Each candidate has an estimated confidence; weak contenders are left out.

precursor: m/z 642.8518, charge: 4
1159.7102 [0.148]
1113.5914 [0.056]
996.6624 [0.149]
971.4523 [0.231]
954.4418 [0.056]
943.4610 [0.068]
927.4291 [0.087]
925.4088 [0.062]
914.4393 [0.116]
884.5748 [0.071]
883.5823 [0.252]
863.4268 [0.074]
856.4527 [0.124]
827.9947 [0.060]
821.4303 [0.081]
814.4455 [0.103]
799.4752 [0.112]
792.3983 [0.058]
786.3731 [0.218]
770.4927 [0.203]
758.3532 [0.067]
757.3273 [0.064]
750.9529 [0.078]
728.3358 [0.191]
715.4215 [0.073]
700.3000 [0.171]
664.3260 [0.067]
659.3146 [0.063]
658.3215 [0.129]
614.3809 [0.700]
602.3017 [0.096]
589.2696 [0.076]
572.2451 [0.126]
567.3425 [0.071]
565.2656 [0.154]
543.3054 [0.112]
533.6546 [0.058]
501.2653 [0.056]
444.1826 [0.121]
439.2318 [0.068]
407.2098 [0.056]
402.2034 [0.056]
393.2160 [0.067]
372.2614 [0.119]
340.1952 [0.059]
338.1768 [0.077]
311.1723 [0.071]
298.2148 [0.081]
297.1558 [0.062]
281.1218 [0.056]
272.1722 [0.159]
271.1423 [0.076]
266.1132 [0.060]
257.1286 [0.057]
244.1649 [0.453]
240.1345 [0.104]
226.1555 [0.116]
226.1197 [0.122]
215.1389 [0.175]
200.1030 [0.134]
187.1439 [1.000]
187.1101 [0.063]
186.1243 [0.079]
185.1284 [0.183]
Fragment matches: 244.1649 = y2; 372.2614 = y3; 770.4927 = y6; 883.5823 = y7; 996.6624 = y8; 1159.7102 = y9; 715.4215 = y12^2; 750.9529 = y13^2; 799.4752 = y14^2; 827.9947 = y15^2; 215.1389 = b2; 658.3215 = b6; 786.3731 = b7; 914.4393 = b8; 971.4523 = b9; 226.1555 = y2-H2O; 954.4418 = b9-NH3; 187.1439 = a2; 943.4610 = a9; 200.1030 = internal-AQ; 226.1197 = internal-GPA; 240.1345 = internal-PAA; 271.1423 = internal-AAQ; 297.1558 = internal-GPAA; 311.1723 = internal-PAAA; 439.2318 = internal-PAAAQ; 444.1826 = internal-GRDD
What it could be: {"TIGRDDQQGPAAAQYIINK[Carbamidomethyl]VKPK": "fair", "TIGRDDQQGPAAAQYIINKVK[Carbamidomethyl]PK": "speculative"}
Positional isomers that this scan does not fully resolve.
Observed mass: 2567.378 Da

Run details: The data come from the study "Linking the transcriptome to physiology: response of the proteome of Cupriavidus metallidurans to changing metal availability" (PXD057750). The biological material was derived from Cupriavidus metallidurans CH34. Sample details: medium: Tris-buffered mineral salt medium with sodium gluconate. The digesting enzyme was trypsin. Note that the data were acquired on Orbitrap Exploris 480 with HCD fragmentation.